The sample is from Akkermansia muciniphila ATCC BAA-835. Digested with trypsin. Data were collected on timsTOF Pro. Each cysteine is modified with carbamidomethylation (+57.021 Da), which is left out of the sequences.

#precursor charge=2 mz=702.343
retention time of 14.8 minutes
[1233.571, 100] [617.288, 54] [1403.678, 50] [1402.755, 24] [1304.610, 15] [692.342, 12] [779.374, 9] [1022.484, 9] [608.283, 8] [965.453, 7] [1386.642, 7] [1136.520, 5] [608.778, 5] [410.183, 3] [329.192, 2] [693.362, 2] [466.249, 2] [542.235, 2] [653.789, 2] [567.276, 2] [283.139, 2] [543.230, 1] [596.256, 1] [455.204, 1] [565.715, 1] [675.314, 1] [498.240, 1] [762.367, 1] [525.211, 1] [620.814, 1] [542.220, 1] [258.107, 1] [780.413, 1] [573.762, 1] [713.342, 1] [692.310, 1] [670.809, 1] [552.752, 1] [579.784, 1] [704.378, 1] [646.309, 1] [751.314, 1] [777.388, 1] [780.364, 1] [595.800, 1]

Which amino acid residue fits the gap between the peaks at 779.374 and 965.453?
Peak-to-peak difference 186.079; matches tryptophan (W), residue mass 186.079.

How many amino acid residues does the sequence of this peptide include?
Length: 13 residues.

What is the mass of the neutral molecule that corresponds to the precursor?
(m/z − 1.00728) × 2 = 1402.671 Da.

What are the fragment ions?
[(283.139, "internal-APN"), (329.192, "y3"), (455.204, "internal-PNGW"), (466.249, "y4"), (542.235, "internal-PNGWS"), (608.283, "b6-NH3"), (608.778, "y11-NH3^2"), (617.288, "y11^2"), (675.314, "y6-NH3"), (692.342, "y6"), (779.374, "y7"), (965.453, "y8"), (1022.484, "y9"), (1136.520, "y10"), (1233.571, "y11"), (1304.610, "y12"), (1403.678, "prec")]

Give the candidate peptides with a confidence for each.
#1 VAPNGWSPEHGPR (0.99)

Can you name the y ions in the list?
y3, y4, y6, y7, y8, y9, y10, y11 and y12.

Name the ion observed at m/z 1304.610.
m/z 1304.610, ion y12, the last 12 residues (APNGWSPEHGPR), charge 1+.